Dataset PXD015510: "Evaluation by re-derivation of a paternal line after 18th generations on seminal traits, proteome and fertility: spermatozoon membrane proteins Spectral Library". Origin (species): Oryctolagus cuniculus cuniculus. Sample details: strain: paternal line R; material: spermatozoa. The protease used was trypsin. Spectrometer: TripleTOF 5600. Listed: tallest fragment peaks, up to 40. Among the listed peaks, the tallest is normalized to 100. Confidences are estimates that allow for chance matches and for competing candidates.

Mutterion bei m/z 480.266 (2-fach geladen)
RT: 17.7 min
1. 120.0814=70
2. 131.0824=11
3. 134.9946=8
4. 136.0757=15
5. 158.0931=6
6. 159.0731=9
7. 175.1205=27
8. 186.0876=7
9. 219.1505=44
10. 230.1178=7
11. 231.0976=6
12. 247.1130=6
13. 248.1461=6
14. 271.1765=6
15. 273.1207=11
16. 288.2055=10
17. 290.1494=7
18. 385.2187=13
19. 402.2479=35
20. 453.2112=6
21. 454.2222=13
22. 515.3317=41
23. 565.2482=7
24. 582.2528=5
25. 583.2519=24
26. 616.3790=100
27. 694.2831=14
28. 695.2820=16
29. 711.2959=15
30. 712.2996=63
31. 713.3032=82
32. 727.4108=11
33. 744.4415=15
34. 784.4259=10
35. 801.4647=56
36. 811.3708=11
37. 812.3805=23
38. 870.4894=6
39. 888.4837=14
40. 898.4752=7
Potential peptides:
1. ASGQTLNLR | 99%
Formula: C39H70N14O14
Calculated mass: 958.5196 Da
Organism: Oryctolagus cuniculus
Order taken from the database: none
Fragment annotation: 131.0824 a2 | 158.0931 y1-NH3 | 175.1205 y1 | 186.0876 internal GQ | 271.1765 y2-NH3 | 273.1207 internal SGQ | 288.2055 y2 | 385.2187 y3-NH3 | 402.2479 y3 | 515.3317 y4 | 616.3790 y5 | 727.4108 y6-NH3 | 744.4415 y6 | 784.4259 y7-NH3 | 801.4647 y7 | 870.4894 y8-H2O | 888.4837 y8